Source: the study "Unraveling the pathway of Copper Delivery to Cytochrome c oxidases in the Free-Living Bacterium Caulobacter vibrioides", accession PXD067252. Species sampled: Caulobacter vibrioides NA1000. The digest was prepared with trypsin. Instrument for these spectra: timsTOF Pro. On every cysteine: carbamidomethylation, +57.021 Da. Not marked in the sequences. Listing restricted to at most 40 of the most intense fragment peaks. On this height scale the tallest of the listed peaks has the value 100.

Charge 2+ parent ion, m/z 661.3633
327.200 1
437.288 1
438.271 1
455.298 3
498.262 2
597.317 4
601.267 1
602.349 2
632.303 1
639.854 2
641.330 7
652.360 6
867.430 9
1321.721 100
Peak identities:
641.33 → y6
867.43 → y8
498.26 → y9(2+)
597.32 → y11(2+)
327.20 → b3
455.30 → b4
437.29 → b4-18
438.27 → b4-17
652.36 → parent-18(2+)
1321.72 → parent
Possible sequences:
1) KPTKPEPQPGSR (0.90)
PTMs: none
Molecular formula: C57H96N18O18
Calculated monoisotopic mass: 1320.7150 Da
Backbone bonds with an ion: 4 of 11
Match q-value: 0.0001
Protein: Antiporter protein (CCNA_00408, A0A0H3C6S0)
Protein positions: 211-222
Protein's organism: Caulobacter vibrioides
Measured neutral mass: 1320.712 Da